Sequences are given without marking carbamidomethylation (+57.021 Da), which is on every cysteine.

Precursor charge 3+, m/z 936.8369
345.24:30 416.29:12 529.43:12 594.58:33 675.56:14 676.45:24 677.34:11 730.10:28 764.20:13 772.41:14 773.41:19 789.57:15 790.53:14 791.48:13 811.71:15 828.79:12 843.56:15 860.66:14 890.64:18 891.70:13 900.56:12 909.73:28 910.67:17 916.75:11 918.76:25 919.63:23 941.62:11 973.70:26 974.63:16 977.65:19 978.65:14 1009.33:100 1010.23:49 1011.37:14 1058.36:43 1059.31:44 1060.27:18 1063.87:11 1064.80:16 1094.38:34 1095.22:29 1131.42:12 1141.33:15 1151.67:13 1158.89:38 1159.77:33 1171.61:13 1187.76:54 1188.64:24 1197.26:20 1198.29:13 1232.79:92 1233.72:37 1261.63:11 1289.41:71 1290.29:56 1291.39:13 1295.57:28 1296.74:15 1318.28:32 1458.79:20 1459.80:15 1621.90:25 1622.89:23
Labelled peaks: y3 +GIR at 345.24, y4 +A at 416.29, y5 +L at 529.43, y6 +M[+15.9949] at 676.45, y7 +L at 789.57, y8 +T at 890.64, y9 +S at 977.65, y11 +PL at 1187.76, y11^2 at 594.58, y19^2 at 1131.42, b12 at 1458.79, b12^2 at 730.10, b13 +Y at 1621.90, b13^2 at 811.71, b15^2 +PL at 916.75, b20^2 at 1197.26, b21^2 +A at 1232.79, b22^2 +G at 1261.63, b18-H2O^2 at 1058.36, y6 isotope at 677.34, y8 isotope at 891.70, y9 isotope at 978.65, y11 isotope at 1188.64, b12 isotope at 1459.80, b13 isotope at 1622.89
Peptide: [-17.0265]-QLLPIYDKPMIYYPLSTLM[+15.9949]LAGIR
Posterior probability: 99%
Formula: C133H210N28O34S2; Mass error: -4.2 ppm; Intensity explained: 38%; Backbone bonds with an ion: 11 of 23; Order taken from the database: Q1-I5, Y6-Y12, P14-L15, I23-R24

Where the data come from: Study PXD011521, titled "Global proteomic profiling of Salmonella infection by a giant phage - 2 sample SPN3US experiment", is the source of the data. The protein sample was treated with trypsin for digestion. The instrument used was LTQ Orbitrap Velos. Fragment masses are of low resolution, good to about 0.5 m/z.